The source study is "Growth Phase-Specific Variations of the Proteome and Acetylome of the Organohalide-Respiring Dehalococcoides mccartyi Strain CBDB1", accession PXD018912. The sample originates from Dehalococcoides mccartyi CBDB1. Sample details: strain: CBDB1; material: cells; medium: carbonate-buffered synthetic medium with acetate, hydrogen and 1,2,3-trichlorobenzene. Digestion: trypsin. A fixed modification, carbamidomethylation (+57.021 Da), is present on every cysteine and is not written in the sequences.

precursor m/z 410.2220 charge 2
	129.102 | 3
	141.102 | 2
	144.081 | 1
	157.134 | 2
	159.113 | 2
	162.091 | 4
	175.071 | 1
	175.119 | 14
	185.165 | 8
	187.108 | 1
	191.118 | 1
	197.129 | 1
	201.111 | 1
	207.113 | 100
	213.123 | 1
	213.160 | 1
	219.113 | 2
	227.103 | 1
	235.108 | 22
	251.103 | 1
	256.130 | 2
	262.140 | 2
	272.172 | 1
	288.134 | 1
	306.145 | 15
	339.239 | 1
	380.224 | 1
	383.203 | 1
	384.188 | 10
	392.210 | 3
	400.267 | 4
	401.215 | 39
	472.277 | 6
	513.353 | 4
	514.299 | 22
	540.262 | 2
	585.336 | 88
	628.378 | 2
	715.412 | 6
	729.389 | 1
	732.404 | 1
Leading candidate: SFALPER, probability 99%
Mass error: +1.0 ppm
Share of listed intensity explained: 83%
Protein: Hydrogenase, group 3, VhuG subunit (cbdbA596, A0A916KM36)
Position in protein: 177-183
Taxon: Dehalococcoides mccartyi
Measured neutral mass: 818.429 Da
Residues whose order the peaks leave open: P5-E6
Peaks accounted for:
175.12	y1
401.22	y3
514.30	y4
585.34	y5
732.40	y6
235.11	b2
306.15	b3
383.20	y3-H2O
384.19	y3-NH3
288.13	b3-H2O
207.11	a2
191.12	internal-FA-CO
219.11	internal-FA
227.10	internal-PE